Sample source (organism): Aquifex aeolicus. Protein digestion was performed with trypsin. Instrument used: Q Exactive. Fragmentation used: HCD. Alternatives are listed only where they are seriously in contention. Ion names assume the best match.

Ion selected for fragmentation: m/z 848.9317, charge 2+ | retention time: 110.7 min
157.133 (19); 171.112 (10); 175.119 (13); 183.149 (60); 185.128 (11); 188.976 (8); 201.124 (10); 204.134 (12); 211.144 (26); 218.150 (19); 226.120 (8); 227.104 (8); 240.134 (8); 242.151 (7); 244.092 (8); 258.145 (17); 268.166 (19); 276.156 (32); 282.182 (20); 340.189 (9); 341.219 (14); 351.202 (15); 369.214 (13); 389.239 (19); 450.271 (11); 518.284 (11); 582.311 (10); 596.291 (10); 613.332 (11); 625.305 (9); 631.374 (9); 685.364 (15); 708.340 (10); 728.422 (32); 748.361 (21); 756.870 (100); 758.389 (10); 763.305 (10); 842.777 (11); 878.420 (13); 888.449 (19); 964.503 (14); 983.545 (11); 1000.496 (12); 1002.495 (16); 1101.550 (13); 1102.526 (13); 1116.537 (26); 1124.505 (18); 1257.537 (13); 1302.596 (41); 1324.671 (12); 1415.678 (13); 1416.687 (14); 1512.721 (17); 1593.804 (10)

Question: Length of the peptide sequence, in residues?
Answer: Its length is 15 residues.

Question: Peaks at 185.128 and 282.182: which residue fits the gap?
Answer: gap=97.054; residue=proline (P); residue mass=97.053

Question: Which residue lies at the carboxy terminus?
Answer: That is lysine (K).

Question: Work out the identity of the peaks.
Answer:
157.133	a2
171.112	internal-LG
183.149	internal-LP-28
185.128	b2
211.144	internal-LP
244.092	internal-EN
258.145	y2-18
268.166	internal-PLG
276.156	y2
282.182	b3
340.189	internal-PLE
389.239	y3
518.284	y4
582.311	internal-PLEIE
631.374	y5
708.340	y12(2+)
728.422	y6
748.361	y13-17(2+)
756.870	y13(2+)
888.449	y7
1002.495	y8
1116.537	y9
1302.596	y11
1415.678	y12
1416.687	y12 iso1
1512.721	y13

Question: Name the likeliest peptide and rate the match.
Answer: ALPLGENNC[Carbamidomethyl]PLEIEK (confident, 99%)